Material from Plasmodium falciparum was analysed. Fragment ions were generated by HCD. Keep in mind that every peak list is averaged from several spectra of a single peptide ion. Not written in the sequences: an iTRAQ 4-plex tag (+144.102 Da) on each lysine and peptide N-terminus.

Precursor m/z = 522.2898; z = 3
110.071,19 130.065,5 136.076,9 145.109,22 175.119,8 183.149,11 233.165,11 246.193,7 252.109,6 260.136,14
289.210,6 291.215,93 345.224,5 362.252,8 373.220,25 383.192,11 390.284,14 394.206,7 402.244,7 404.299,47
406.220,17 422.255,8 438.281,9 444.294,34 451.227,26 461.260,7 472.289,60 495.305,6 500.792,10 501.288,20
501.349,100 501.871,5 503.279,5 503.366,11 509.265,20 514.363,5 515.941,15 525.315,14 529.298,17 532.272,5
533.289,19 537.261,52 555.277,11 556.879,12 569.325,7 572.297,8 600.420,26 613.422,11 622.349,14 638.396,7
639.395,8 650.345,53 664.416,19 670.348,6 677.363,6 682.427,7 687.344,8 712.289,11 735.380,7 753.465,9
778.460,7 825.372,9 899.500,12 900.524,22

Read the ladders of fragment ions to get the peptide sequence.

The precursor sits at m/z 522.2898 with charge 3+, so the neutral mass is 1563.848 Da.

Take water plus a proton (19.018) as the start and read the y series from the C-terminus:
y1 291.215: +272.197 = K(+144.10)
y2 404.299: +113.084 = L/I
y3 501.349: +97.050 = P
y4 664.416: +163.067 = Y
y5 778.460: +114.044 = N
Last y -> MH+ (whole peptide): 786.39 = a stretch that the mass alone does not identify

b fragments, read from the N-terminus, starting with one proton (1.007):
b2 406.220: +405.213 = perhaps F + N, after taking off the terminal +144.10 (order unknown)
b3 537.261: +131.041 = M
b4 650.345: +113.084 = L/I

b 650.345 plus y 778.460 differs from the neutral mass plus two protons by 137.06 = H

Putting the steps together: (405.213 Da)MLHNYPLK. This is not a full sequence. Leu and Ile weigh the same, so both are written L.

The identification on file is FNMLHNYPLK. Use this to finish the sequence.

(itraq4)-FN weighs 405.213, for the gap of 405.213.
Peptide mass: 1563.848 Da (calculated).

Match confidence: secure, 99%
Fragment annotation:
* 291.22 = y1
* 404.30 = y2
* 501.35 = y3
* 664.42 = y4
* 778.46 = y5
* 406.22 = b2
* 537.26 = b3
* 650.35 = b4
* 394.21 = b5++
* 451.23 = b6++
* 509.27 = a3
* 622.35 = a4
* 252.11 = HN internal
* 110.07 = imm(H)
* 136.08 = imm(Y)
* 145.11 = intact tag